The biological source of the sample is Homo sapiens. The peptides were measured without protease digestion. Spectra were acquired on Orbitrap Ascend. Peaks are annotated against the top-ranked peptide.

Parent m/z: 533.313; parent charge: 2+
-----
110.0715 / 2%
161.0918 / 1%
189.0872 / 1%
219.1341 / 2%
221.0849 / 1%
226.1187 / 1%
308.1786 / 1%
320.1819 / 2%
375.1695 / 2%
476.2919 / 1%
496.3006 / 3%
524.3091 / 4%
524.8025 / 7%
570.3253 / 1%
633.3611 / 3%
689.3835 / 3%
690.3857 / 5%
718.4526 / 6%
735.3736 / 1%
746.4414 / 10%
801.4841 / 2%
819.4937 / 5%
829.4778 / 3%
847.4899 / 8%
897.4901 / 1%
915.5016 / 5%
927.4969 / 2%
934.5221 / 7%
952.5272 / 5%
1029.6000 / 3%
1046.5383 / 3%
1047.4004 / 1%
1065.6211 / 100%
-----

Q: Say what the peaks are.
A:
- y2 +SL, 219.1341
- y3 +T, 320.1819
- y5 +HI, 570.3253
- y8^2+ +PRK, 476.2919
- b4, 496.3006
- b5 +H, 633.3611
- b6 +I, 746.4414
- b7 +T, 847.4899
- b8 +S, 934.5221
- b5-H2O^2+, 308.1786
- b7-H2O, 829.4778
- a6, 718.4526
- a7, 819.4937
- precursor-H2O^2+, 524.3091
- precursor-NH3^2+, 524.8025
- precursor, 1065.6211
- imm H, 110.0715

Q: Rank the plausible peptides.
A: NPRKHITSL (confidence 99%)

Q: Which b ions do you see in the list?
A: b4, b5, b6, b7 and b8.

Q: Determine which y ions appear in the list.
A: y2, y3, y5 and y8.

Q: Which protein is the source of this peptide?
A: General transcription factor IIH subunit 2-like protein (GTF2H2C, Q6P1K8), residues 123 to 131 (not unique: other genes encoding it, 1).

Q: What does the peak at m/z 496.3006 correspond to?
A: The identity of the m/z 496.3006 peak is b4: the first 4 residues (NPRK), charge 1+.